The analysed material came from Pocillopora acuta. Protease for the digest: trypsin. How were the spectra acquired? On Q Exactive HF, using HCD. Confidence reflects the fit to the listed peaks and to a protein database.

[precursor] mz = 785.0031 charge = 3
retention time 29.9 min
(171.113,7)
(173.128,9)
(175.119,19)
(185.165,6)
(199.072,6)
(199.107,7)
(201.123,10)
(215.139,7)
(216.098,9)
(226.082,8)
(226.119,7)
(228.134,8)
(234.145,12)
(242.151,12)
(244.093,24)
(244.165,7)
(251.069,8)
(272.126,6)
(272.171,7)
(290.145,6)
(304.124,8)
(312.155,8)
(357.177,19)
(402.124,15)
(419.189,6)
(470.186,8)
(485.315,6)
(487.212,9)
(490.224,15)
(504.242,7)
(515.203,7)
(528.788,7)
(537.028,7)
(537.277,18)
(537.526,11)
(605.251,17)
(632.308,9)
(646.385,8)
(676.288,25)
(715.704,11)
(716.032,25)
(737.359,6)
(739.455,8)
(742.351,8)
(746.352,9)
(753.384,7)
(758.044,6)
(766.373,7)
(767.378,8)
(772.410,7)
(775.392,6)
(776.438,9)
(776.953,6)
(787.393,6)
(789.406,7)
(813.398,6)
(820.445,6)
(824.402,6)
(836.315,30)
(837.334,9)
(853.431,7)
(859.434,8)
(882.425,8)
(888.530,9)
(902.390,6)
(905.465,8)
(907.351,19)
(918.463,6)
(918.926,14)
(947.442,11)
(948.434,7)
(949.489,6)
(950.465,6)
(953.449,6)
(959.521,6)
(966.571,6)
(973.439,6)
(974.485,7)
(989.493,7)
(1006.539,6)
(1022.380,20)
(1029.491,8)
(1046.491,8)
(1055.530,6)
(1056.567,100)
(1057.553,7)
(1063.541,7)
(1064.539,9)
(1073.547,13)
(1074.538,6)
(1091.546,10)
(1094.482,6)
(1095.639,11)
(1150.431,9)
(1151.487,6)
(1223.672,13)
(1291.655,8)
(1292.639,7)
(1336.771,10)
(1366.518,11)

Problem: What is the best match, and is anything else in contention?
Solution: {"NELFQNLQSEQDAC[Carbamidomethyl]ADAEDR": "99%"}

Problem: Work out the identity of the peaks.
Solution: y1 +R = 175.119, y2 +D = 290.145, y3 +E = 419.189, y4 +A = 490.224, y5 +D = 605.251, y6 +A = 676.288, y7 +C[Carbamidomethyl] = 836.315, y8 +A = 907.351, y9 +D = 1022.380, y10 +Q = 1150.431, y12 +SE = 1366.518, b2 +NE = 244.093, b3 +L = 357.177, b4 +F = 504.242, b5 +Q = 632.308, b6 +N = 746.352, b7 +L = 859.434, b9 +QS = 1074.538, b2-H2O = 226.082, b4-NH3 = 487.212, a2 = 216.098